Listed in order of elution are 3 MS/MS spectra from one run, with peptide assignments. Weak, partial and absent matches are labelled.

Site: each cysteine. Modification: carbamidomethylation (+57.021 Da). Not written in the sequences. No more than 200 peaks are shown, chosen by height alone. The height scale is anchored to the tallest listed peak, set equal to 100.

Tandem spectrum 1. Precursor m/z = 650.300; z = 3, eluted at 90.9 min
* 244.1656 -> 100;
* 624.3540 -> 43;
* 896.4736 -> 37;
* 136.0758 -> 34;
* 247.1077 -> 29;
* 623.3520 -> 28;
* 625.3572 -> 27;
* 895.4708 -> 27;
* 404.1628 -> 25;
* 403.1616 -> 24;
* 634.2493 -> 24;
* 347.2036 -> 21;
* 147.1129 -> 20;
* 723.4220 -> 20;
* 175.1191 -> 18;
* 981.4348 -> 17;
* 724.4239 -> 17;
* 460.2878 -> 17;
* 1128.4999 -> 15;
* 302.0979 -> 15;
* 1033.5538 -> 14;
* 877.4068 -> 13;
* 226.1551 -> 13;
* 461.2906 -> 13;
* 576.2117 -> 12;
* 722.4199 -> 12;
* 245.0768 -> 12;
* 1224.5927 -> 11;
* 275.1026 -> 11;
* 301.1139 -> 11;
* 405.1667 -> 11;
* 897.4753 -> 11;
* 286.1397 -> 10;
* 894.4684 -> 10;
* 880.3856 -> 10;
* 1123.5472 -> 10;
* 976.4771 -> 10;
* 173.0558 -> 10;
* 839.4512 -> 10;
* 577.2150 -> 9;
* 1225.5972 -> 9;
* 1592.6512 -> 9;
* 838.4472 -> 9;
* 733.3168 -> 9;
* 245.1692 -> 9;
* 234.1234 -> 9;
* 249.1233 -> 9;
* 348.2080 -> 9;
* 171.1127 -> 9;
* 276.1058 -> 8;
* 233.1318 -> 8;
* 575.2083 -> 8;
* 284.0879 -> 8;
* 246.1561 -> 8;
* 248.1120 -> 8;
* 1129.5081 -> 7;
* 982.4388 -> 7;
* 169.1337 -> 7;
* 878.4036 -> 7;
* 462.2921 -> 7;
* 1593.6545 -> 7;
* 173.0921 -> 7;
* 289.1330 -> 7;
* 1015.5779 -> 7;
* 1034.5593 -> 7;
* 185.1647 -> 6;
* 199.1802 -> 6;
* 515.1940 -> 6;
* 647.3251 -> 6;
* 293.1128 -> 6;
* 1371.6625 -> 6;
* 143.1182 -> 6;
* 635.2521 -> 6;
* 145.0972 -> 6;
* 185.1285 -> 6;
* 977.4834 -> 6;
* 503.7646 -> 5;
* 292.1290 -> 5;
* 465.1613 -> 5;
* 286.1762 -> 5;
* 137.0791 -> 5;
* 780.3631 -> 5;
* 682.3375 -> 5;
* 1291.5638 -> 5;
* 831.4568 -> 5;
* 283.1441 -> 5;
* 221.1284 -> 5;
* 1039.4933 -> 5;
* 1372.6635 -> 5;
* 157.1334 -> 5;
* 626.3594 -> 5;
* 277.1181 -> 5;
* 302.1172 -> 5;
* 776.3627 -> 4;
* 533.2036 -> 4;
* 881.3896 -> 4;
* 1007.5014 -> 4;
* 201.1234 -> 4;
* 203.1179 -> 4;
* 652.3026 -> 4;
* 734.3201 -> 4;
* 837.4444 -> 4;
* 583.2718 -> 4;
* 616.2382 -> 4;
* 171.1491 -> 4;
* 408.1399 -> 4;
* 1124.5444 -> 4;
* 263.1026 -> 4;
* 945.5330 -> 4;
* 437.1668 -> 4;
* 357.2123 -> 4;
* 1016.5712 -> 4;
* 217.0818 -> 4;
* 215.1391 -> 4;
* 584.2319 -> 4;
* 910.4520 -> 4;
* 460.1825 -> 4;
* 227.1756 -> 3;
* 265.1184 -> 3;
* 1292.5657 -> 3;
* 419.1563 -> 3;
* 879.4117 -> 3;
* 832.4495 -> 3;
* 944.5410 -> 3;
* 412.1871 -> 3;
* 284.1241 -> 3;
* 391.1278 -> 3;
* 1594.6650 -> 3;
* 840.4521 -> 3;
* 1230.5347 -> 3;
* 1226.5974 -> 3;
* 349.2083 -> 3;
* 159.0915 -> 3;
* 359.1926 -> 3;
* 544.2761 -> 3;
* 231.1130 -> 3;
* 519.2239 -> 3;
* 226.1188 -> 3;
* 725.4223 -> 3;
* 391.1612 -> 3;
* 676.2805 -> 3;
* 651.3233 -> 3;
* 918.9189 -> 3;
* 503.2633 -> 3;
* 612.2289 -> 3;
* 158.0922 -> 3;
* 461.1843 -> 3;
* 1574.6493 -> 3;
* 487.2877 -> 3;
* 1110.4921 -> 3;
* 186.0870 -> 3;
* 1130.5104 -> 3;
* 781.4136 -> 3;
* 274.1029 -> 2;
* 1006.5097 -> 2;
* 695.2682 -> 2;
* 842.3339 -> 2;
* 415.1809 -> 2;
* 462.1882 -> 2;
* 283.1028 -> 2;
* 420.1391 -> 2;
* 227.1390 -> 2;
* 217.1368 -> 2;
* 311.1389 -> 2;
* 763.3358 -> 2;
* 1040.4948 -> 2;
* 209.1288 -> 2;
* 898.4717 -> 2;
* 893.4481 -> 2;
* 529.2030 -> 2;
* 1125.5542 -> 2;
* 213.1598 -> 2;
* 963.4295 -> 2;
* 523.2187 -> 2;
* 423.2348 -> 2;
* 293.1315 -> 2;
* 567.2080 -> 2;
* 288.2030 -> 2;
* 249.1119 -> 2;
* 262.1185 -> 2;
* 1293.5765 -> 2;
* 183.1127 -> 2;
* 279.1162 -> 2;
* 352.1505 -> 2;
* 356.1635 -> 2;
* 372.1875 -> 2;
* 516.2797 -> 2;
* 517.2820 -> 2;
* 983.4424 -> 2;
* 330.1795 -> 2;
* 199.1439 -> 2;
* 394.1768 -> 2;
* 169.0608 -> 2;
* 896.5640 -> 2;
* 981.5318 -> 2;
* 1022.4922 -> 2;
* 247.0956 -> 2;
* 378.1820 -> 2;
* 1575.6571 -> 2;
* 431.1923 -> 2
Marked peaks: y1 147.1129; y2 244.1656; y3 359.1926; y4 487.2877; y6 776.3627; y7 877.4068; y8 976.4771; y9 1123.5472; y10 1224.5927; y11 1371.6625; b2 171.1127; b3 286.1397; b4 415.1809; y2-H2O 226.1551; y2-NH3 227.1390; a2 143.1182; int(GDE-H2O) 284.0879; int(GDE) 302.0979; int(TEC) 391.1278; int(YFT-H2O) 394.1768; int(CKD) 404.1628; int(DEY) 408.1399; int(YFT) 412.1871; int(GDEY) 465.1613; int(TECK) 519.2239; int(ECKD) 533.2036; imm. Y 136.0758; imm. Y isotope 137.0791; y2 isotope 245.1692; int(CKD) isotope 405.1667; y7 isotope 878.4036; y7 2nd isotope 879.4117; y8 isotope 977.4834; y9 isotope 1124.5444; y9 2nd isotope 1125.5542; y10 isotope 1225.5972; y10 2nd isotope 1226.5974; y11 isotope 1372.6635
Possible identities:
1. IGDEYFTFVTECKDPK (confidence 0.90)

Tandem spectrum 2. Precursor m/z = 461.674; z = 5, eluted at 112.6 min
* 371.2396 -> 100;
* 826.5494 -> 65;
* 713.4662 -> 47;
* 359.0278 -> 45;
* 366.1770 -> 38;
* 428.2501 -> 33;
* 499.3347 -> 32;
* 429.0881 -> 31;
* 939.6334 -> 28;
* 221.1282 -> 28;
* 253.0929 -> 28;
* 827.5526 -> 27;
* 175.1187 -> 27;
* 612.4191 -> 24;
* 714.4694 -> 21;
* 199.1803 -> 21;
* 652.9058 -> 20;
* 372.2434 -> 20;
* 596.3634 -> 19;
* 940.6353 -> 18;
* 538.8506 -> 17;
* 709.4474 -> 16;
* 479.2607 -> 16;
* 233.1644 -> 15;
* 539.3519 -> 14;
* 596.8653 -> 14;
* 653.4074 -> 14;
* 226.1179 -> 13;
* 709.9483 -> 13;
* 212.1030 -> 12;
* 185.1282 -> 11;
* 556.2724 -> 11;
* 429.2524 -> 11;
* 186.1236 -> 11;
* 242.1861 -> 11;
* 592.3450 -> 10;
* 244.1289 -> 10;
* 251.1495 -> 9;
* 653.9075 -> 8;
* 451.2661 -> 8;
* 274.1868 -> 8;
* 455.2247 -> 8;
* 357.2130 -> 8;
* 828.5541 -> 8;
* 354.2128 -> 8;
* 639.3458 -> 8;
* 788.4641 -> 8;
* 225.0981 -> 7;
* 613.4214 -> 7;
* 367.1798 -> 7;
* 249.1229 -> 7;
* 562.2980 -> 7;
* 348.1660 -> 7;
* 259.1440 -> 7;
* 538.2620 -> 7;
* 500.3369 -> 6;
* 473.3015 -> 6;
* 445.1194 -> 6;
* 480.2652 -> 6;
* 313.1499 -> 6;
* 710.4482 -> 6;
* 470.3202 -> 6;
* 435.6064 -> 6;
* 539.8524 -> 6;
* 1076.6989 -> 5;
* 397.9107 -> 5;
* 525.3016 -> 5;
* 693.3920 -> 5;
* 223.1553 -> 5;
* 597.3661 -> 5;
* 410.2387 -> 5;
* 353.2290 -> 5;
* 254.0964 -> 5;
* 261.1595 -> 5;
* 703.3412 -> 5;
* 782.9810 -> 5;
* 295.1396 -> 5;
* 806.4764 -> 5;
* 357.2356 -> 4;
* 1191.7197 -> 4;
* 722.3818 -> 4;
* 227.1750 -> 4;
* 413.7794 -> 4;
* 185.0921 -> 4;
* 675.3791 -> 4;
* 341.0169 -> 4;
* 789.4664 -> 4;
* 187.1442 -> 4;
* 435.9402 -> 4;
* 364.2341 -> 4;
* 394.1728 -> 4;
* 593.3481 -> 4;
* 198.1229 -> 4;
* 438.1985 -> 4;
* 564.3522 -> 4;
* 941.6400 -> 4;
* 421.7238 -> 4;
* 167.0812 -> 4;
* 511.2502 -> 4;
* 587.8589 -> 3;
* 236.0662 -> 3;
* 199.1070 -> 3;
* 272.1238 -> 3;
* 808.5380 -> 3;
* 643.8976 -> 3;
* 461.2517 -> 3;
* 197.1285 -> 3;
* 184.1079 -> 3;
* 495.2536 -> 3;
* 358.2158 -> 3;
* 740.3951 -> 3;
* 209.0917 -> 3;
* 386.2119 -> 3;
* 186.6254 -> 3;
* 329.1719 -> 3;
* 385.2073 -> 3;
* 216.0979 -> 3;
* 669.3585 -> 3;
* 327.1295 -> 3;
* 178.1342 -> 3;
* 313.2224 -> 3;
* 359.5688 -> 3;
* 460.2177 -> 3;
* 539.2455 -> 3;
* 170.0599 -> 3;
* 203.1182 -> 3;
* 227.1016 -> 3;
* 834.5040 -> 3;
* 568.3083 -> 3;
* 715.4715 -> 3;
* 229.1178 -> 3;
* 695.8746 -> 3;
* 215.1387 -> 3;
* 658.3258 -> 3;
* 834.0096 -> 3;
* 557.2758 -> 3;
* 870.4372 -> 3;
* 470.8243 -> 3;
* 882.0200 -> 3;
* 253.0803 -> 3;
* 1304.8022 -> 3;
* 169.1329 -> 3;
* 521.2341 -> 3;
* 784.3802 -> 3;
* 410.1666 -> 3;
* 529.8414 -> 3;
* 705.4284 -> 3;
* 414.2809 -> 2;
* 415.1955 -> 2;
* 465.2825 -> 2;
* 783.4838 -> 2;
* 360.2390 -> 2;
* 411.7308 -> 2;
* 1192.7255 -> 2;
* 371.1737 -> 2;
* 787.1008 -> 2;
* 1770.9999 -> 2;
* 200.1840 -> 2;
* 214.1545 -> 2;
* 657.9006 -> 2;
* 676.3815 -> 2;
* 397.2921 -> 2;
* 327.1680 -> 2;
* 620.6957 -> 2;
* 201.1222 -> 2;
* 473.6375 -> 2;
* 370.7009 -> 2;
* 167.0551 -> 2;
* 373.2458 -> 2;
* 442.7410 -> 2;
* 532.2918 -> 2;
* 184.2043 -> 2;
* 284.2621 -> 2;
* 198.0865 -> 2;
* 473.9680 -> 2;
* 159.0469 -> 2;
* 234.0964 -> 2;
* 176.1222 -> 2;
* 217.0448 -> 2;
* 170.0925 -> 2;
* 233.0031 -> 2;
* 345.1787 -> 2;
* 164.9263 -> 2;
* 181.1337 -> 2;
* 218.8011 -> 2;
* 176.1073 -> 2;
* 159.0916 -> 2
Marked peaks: y1 175.1187; y2 274.1868; y3 371.2396; y3(2+) 186.1236; y4 499.3347; y5 612.4191; y6 713.4662; y6(2+) 357.2356; y7 826.5494; y7(2+) 413.7794; y8 939.6334; y8(2+) 470.3202; y9 1076.6989; y9(2+) 538.8506; y9(3+) 359.5688; y10 1191.7197; y10(2+) 596.3634; y10(3+) 397.9107; y11 1304.8022; y11(2+) 652.9058; y11(3+) 435.6064; y12(2+) 709.4474; y12(3+) 473.3015; y13(2+) 782.9810; b2 185.1282; b3 313.2224; b4 428.2501; b5 525.3016; b6 639.3458; b7 740.3951; b7(2+) 370.7009; y3-H2O 353.2290; y3-NH3 354.2128; y7-H2O 808.5380; y9-H2O(2+) 529.8414; y11-H2O(2+) 643.8976; y15-NH3(2+) 882.0200; b4-H2O 410.2387; b7-H2O 722.3818; b8-NH3 870.4372; int(PV-CO) 169.1329; int(PN-CO) 184.1079; int(LT-CO) 187.1442; int(PV) 197.1285; int(NT-H2O) 198.0865; int(LI-CO) 199.1803; int(ID-CO) 201.1222; int(PN) 212.1030; int(LT) 215.1387; int(NT) 216.0979; int(TF-CO) 221.1282; int(HL-CO) 223.1553; int(DH-CO) 225.0981; int(LI) 227.1750; int(ID) 229.1178; int(FL-CO) 233.1644; int(LK) 242.1861; int(KD) 244.1289; int(TF) 249.1229; int(HL) 251.1495; int(DH) 253.0929; int(FL) 261.1595; int(PNT-H2O) 295.1396; int(PNT) 313.1499; int(DPN) 327.1295; int(LKD) 357.2130; int(HLL) 364.2341; int(IDH) 366.1770; int(KDPN) 455.2247; int(PNTF) 460.2177; int(HLLT) 465.2825; int(LIDH) 479.2607; y1 isotope 176.1222; y3(2+) isotope 186.6254; int(LI-CO) isotope 200.1840; int(DH) isotope 254.0964; int(LKD) isotope 358.2158; int(IDH) isotope 367.1798; y3 isotope 372.2434; y3 2nd isotope 373.2458; y7(2+) isotope 414.2809; b4 isotope 429.2524; y11(3+) isotope 435.9402; y8(2+) isotope 470.8243; y12(3+) isotope 473.6375; y12(3+) 2nd isotope 473.9680; int(LIDH) isotope 480.2652; y4 isotope 500.3369; y9(2+) isotope 539.3519; y9(2+) 2nd isotope 539.8524; y10(2+) isotope 596.8653; y10(2+) 2nd isotope 597.3661; y5 isotope 613.4214; y11(2+) isotope 653.4074; y11(2+) 2nd isotope 653.9075; y12(2+) isotope 709.9483; y12(2+) 2nd isotope 710.4482; y6 isotope 714.4694; y6 2nd isotope 715.4715; y13(2+) isotope 783.4838; y7 isotope 827.5526; y7 2nd isotope 828.5541; y8 isotope 940.6353; y8 2nd isotope 941.6400; y10 isotope 1192.7255
Possible identities:
1. ALKDPNTFLIDHLLTLKPVR (confidence 0.99)

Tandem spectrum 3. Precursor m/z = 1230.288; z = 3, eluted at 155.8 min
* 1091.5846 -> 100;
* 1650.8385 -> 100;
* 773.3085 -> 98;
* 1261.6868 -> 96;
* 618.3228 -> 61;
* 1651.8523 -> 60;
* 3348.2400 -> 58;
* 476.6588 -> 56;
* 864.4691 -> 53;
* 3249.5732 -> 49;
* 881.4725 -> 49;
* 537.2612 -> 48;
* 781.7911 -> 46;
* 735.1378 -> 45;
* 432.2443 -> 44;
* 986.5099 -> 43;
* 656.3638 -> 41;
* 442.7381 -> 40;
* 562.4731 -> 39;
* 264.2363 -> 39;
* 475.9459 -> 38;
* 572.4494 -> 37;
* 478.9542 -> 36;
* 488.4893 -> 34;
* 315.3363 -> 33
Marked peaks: y4 432.2443; y5 618.3228; y9 1091.5846; y11 1261.6868; b11 986.5099; b10-H2O 881.4725
Possible identities:
1. EGSVSIVGAVSPPGGDFSDPVTSATLGIVQVFWGLDK (confidence 0.60)

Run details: Sample organism: Dicentrarchus labrax. Experimental condition: material: liver; time: 85 days of feeding. Digested with trypsin. Spectra from Q Exactive.